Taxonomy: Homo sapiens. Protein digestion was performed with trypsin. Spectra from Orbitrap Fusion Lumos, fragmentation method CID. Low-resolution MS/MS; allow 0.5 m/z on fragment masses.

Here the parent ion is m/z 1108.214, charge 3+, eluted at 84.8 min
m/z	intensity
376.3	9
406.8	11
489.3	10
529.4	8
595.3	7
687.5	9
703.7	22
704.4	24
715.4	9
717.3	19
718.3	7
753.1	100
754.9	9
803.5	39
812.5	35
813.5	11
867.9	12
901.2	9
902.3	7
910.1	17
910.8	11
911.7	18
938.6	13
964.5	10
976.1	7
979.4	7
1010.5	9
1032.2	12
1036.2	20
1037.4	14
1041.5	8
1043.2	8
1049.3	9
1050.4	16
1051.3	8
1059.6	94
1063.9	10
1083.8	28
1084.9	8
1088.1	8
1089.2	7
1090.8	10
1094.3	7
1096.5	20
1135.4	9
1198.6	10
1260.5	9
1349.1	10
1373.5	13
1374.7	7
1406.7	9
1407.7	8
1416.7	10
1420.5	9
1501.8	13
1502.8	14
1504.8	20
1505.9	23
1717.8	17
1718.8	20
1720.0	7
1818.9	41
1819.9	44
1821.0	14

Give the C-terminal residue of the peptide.
Lysine (K)

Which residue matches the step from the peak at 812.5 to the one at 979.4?
Between the peaks lies a gap of 166.9, matching serine (S) with phosphorylation, for which the residue mass is 167.0.

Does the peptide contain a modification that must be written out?
Yes, as follows: a TMT 6/10/11-plex tag on the N-terminus, phosphorylation on S22 and a TMT 6/10/11-plex tag on K27.

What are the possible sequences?
1. [+229.1629]-SVISTPSTEEIQSETPGDAQGS[+79.9663]PPELK[+229.1629] | 99%

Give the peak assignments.
376.3	y1
406.8	y5(2+)
489.3	y2
529.4	b3
687.5	b11(2+)
715.4	y4
717.3	b5
718.3	b5 M+1
753.1	y12(2+)
803.5	y13(2+)
812.5	y5
813.5	y5 M+1
867.9	y14(2+)
910.1	b15(2+)
911.7	y15(2+)
938.6	y7-98
979.4	y6
1032.2	y17(2+)
1096.5	y18(2+)
1260.5	b10
1373.5	b11
1374.7	b11 M+1
1406.7	y12-98
1501.8	b12
1502.8	b12 M+1
1504.8	y12
1717.8	b14
1718.8	b14 M+1
1818.9	b15
1819.9	b15 M+1

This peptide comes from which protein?
Chromatin assembly factor 1 subunit B (CHAF1B, Q13112), residues 517 to 543.

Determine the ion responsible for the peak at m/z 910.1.
m/z 910.1, ion b15(2+), the first 15 residues (SVISTPSTEEIQSET), charge 2+.